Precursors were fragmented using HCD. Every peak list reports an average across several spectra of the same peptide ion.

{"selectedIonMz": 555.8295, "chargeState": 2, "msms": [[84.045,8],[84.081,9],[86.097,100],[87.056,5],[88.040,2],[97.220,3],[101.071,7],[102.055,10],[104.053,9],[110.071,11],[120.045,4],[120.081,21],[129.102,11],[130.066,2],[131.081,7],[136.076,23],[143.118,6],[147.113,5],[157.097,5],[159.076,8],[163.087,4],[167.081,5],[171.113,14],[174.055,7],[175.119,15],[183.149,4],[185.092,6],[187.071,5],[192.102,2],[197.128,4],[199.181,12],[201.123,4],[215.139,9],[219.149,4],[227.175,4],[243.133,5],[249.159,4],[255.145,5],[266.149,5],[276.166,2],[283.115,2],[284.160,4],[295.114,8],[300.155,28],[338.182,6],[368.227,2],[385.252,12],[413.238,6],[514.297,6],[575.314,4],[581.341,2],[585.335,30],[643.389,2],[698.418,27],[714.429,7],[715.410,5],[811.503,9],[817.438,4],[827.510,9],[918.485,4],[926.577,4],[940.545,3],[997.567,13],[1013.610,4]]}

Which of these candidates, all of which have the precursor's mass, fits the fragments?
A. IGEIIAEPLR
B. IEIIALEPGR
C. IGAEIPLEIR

Best fit: A
b and y ions with a match: 11 for A, 3 for B and 5 for C.

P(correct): 0.99
Peak assignments:
y1	175.12
y3	385.25
y4	514.30
y5	585.34
y6	698.42
y7	811.50
y8	940.55
y9	997.57
b2	171.11
b3	300.16
b4	413.24
y3-NH3	368.23
a2	143.12
GE-CO internal	159.08
GE internal	187.07
II-CO internal	199.18
EI-CO internal	215.14
II internal	227.18
EI internal	243.13
immonium E-H2O	84.05
immonium L/I	86.10
immonium E	102.06